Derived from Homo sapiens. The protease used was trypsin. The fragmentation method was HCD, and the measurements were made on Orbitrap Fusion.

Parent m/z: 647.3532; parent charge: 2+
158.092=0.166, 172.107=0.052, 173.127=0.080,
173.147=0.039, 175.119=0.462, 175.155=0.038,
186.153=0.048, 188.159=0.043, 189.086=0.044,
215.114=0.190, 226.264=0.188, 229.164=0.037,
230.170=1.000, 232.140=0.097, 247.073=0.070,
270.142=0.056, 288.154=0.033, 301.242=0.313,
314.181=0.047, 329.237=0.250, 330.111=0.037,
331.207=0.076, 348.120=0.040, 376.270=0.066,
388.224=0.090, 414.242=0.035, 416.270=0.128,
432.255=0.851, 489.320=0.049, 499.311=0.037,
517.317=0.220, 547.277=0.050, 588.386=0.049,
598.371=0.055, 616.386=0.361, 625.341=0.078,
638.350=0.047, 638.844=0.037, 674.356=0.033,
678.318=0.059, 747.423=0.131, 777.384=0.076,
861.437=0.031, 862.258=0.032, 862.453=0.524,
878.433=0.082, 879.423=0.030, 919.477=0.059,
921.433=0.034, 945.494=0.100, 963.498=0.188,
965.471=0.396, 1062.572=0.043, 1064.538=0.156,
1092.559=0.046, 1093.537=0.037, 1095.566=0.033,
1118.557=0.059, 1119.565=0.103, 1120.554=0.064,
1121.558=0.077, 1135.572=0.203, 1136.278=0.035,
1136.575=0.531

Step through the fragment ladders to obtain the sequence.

Precursor neutral mass is 1292.692 Da (m/z 647.3532, charge state 2+).

Reading from the C-terminal end, the y series starts at water plus a proton (19.018):
y1 175.119: +156.101 = R
y2 232.140: +57.021 = G
y3 331.207: +99.067 = V
y4 432.255: +101.048 = T
y5 547.277: +115.022 = D
y6 678.318: +131.041 = M
y7 777.384: +99.066 = V
y8 878.433: +101.049 = T
y9 965.471: +87.038 = S
What remains between the final y ion and the whole peptide (MH+)? 328.23 = V with the terminal +229.16

b ladder, read from the N-terminal end, beginning with a proton (1.007):
b1 329.237: +328.230 = V with the terminal +229.16
b2 416.270: +87.033 = S
b3 517.317: +101.047 = T
b4 616.386: +99.069 = V
b5 747.423: +131.037 = M
b6 862.453: +115.030 = D
b7 963.498: +101.045 = T
b8 1062.572: +99.074 = V
Spacing between the final b ion and MH+ minus water: 213.12 = a gap, perhaps G + R, or N + V

Matched peptide: (tmt)-VSTVMDTVGR. Calculated mass: 1292.696 Da.

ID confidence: near certain
Labelled peaks:
y1	175.119
y2	232.140
y3	331.207
y4	432.255
y5	547.277
y6	678.318
y7	777.384
y8	878.433
y9	965.471
b1	329.237
b2	416.270
b3	517.317
b4	616.386
b5	747.423
b6	862.453
b7	963.498
b8	1062.572
y1-NH3	158.092
y2-NH3	215.114
y3-NH3	314.181
y4-H2O	414.242
b3-H2O	499.311
b4-H2O	598.371
b7-H2O	945.494
a1	301.242
a3	489.320
a4	588.386
p-H2O²⁺	638.350
p-NH3²⁺	638.844
ST internal	189.086
MD internal	247.073
STV-H2O internal	270.142
STV internal	288.154
MDT-H2O internal	330.111
MDT internal	348.120
whole tag	230.170